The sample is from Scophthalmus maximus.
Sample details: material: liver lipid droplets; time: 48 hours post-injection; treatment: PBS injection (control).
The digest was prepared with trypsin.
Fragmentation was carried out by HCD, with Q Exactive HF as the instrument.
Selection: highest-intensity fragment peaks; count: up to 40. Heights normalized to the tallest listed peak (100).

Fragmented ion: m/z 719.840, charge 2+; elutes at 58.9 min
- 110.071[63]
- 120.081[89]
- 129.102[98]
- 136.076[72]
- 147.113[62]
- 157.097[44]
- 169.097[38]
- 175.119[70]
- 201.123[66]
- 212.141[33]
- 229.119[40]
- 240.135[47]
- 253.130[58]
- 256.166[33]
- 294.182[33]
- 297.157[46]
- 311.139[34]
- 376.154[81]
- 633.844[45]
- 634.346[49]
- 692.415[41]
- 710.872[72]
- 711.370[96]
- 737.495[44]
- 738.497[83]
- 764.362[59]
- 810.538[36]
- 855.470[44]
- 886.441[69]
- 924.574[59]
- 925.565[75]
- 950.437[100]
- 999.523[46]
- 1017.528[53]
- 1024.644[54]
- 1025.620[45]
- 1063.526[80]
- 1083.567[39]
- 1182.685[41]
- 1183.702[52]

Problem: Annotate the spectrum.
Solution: y1 175.119 | y6 764.362 | y7 950.437 | y8 1063.526 | b2 229.119 | b3 376.154 | y7-CH4SO 886.441 | y8-CH4SO 999.523 | a2 201.123

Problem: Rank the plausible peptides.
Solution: DLM[Oxidation]LWM[Oxidation]DDVIR, confident, 99%

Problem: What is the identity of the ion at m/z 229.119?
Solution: That's b2 at m/z 229.119, in other words the first 2 residues (DL), charge 1+.

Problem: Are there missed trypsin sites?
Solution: No site was missed.